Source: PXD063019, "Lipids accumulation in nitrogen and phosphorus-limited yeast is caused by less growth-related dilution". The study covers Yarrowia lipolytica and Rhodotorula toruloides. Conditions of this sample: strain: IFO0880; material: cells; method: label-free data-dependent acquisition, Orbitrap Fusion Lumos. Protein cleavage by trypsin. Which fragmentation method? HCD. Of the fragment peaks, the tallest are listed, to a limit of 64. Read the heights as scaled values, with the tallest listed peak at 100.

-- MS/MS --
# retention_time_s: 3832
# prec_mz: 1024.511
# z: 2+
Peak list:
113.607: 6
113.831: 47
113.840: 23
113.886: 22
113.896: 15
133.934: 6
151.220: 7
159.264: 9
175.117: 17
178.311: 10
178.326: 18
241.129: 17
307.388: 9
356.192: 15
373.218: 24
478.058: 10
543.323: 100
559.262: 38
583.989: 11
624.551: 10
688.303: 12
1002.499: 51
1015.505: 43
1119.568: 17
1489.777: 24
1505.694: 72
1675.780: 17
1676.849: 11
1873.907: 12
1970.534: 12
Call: TRWDEQIGYIAGDAVPTR
Certainty: very likely
Theoretical neutral mass: 2047.0123 Da
Intensity explained: 59%
Bonds covered: 6 of 17
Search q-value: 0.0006
Peaks accounted for:
y1: 175.12
y3: 373.22
y5: 543.32
y11: 1119.57
y14: 1489.78
b4: 559.26
b5: 688.30
b13: 1505.69
b15: 1675.78
b17: 1873.91
y3-NH3: 356.19
b2-NH3: 241.13
precursor-H2O++: 1015.51